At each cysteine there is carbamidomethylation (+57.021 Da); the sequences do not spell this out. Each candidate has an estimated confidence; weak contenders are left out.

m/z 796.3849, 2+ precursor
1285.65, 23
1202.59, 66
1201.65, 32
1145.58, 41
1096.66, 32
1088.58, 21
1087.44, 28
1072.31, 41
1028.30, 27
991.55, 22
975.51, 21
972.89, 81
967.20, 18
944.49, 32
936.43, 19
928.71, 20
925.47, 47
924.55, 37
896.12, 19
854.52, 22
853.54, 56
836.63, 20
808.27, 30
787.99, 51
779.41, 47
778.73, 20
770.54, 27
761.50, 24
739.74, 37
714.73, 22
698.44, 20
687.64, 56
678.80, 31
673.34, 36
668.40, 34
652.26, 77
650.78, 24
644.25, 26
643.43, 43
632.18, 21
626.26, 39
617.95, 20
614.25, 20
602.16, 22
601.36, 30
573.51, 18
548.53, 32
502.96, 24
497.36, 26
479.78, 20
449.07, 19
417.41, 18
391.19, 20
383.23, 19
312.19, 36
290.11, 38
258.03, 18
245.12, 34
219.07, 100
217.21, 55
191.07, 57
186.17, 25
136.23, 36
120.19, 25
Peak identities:
120.19 immonium F
136.23 immonium Y
191.07 a2
219.07 b2
290.11 b3
312.19 y2
383.23 y3
391.19 b4
497.36 y4
601.36 y11++
626.26 y5
652.26 y12++
668.40 b7
687.64 y13++
853.54 y7
854.52 y7 13C
924.55 y8
1087.44 y9
1088.58 y9 13C
1201.65 y11
1285.65 y12-NH3
Assignment: AFATGGYANLENAHR [confident, 99%]
Elemental formula: C69H102N22O22
Calculated mass: 1590.7539 Da
Matched intensity: 39%
Cleavages seen: 10 of 14
Measured neutral mass: 1590.755 Da
Residues whose order the peaks leave open: A1-F2, N9-L10, H14-R15

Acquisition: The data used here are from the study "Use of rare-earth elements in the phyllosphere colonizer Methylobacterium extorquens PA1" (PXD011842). organism=Methylorubrum extorquens PA1. Conditions of this sample: strain: PA1; material: bacterial cells; setting: in planta (Arabidopsis thaliana phyllosphere). The peptides result from digestion with trypsin. Fragmentation was carried out by HCD, with Orbitrap Fusion as the instrument. Fragments were measured at unit resolution, so match them within 0.5 m/z.